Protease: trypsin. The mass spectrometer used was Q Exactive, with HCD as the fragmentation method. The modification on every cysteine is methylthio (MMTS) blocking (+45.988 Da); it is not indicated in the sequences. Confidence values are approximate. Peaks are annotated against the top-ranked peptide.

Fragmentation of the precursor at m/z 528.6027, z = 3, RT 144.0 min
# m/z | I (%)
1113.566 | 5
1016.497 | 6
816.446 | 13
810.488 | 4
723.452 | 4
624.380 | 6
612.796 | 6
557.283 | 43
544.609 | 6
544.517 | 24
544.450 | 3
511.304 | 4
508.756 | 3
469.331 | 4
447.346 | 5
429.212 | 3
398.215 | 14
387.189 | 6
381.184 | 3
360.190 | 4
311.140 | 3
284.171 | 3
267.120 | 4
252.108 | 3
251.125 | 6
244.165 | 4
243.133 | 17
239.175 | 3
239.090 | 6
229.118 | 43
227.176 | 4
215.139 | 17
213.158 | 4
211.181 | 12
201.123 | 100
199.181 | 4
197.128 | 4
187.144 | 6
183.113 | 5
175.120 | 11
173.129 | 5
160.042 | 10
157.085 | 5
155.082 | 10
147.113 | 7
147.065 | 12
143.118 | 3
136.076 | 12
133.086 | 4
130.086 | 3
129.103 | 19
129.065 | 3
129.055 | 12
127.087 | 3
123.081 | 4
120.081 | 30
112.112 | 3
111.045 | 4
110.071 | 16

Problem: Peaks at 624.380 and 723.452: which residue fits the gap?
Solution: The interval measures 99.072 and matches valine (V), residue mass 99.068.

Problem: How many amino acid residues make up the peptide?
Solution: Length: 14 residues.

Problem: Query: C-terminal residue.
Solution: Residue: lysine (K).

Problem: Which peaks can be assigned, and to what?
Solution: 147.113 = y1, 284.171 = y2, 398.215 = y3, 511.304 = y4, 624.380 = y5, 723.452 = y6, 810.488 = y7, 1016.497 = y9, 508.756 = y9++, 1113.566 = y10, 557.283 = y10++, 229.118 = b2, 129.103 = y1-H2O, 130.086 = y1-NH3, 381.184 = y3-NH3, 612.796 = y11-H2O++, 201.123 = a2, 127.087 = int PG-CO, 155.082 = int PG, 199.181 = int LL-CO, 213.158 = int VL, 215.139 = int LE-CO, 227.176 = int LL, 243.133 = int LE, 252.108 = int NH, 110.071 = immonium H

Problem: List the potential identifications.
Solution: DLLEPGCSVLLNHK
Match probability: 0.99